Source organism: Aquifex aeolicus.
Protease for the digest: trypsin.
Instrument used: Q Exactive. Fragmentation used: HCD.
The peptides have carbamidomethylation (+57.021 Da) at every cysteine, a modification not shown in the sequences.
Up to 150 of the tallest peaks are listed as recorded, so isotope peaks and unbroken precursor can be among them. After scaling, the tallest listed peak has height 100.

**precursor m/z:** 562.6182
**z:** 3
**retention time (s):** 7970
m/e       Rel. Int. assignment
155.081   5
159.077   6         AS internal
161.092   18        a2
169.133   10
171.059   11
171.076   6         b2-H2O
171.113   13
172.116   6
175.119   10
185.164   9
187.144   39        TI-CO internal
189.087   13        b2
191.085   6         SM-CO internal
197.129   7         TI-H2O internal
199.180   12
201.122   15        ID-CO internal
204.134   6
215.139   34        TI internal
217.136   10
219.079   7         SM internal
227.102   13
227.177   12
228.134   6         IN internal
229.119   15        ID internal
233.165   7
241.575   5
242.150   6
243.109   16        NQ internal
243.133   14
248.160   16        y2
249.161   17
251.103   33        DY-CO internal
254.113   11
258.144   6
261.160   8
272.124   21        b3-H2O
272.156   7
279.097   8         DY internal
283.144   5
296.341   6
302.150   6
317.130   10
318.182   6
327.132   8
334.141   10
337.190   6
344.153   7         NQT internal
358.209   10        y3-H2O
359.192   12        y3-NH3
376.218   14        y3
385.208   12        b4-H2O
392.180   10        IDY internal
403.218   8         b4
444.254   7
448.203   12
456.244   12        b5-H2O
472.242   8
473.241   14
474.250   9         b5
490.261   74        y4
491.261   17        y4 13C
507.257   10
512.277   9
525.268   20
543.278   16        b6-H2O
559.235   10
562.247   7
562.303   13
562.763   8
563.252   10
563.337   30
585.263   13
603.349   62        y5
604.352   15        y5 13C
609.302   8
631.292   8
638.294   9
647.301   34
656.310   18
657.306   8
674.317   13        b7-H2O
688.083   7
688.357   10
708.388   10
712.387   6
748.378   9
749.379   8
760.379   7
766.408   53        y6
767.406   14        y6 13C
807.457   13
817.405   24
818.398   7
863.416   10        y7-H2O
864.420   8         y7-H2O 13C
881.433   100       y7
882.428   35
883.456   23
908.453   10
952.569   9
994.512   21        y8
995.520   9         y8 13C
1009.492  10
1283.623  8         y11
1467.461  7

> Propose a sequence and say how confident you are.
STTIASMIDYINQTK (prob. 0.99)